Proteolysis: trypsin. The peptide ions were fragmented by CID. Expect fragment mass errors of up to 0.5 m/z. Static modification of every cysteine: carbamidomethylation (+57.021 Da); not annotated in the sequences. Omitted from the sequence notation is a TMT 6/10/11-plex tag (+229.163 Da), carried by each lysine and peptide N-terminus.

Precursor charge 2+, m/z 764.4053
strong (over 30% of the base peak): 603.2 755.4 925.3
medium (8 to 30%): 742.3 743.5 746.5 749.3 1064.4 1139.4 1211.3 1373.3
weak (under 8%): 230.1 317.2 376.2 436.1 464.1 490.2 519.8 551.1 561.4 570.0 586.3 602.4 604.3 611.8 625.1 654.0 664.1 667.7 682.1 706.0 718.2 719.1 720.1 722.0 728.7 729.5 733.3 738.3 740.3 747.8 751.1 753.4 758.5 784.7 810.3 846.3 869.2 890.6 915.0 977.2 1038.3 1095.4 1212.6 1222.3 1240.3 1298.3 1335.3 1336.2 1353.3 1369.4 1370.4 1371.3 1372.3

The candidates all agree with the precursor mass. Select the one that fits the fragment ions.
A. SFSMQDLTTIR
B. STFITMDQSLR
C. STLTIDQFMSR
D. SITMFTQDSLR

SFSMQDLTTIR (A). The counts of b and y ions that match are 17 for A, 5 for B, 3 for C and 7 for D.

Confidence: 99%
Ion assignments: 925.3 b6+, 603.2 y5+, 755.4 precursor-H2O++, 1064.4 y9+, 1139.4 b8+, 1211.3 y10+, 604.3 y5+ M+1, 682.1 b4+, 464.1 b2+, 1038.3 b7+, 551.1 b3+, 846.3 y7+, 810.3 b5+, 718.2 y6+, 490.2 y4+, 664.1 b4-H2O+, 1240.3 b9+, 436.1 a2+